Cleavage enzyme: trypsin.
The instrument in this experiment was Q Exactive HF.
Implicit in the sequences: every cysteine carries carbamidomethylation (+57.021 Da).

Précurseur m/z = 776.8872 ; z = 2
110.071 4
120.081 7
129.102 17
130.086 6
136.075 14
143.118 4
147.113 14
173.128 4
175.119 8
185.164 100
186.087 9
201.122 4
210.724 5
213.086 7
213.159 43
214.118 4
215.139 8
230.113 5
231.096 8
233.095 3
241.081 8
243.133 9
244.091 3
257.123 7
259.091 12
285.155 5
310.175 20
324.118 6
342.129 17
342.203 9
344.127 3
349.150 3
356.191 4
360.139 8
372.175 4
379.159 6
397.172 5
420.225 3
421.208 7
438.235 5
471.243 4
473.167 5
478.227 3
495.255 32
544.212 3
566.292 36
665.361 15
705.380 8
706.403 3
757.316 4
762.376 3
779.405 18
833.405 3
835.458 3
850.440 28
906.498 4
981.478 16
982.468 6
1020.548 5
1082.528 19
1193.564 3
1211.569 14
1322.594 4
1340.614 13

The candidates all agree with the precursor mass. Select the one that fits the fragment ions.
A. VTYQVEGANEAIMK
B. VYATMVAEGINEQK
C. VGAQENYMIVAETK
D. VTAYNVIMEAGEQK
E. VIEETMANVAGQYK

E (VIEETMANVAGQYK).

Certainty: 0.99
Ions assigned:
- 129.102: y1-H2O
- 130.086: y1-NH3
- 136.075: imm. Y
- 147.113: y1
- 185.164: a2
- 186.087: internal AN
- 213.086: internal ET-H2O
- 213.159: b2
- 214.118: internal NV
- 215.139: internal IE-CO
- 231.096: internal ET
- 233.095: internal TM
- 241.081: internal EE-H2O
- 243.133: internal IE
- 257.123: internal AGQ
- 259.091: internal EE
- 285.155: internal ANV
- 310.175: y2
- 342.129: internal EET-H2O
- 342.203: b3
- 349.150: internal GQY
- 356.191: internal ANVA
- 360.139: internal EET
- 372.175: internal IEE
- 420.225: y3-H2O
- 421.208: y3-NH3
- 438.235: y3
- 471.243: b4
- 478.227: y4-NH3
- 495.255: y4
- 566.292: y5
- 665.361: y6
- 762.376: y7-NH3
- 779.405: y7
- 850.440: y8
- 981.478: y9
- 1082.528: y10
- 1193.564: y11-H2O
- 1211.569: y11
- 1322.594: y12-H2O
- 1340.614: y12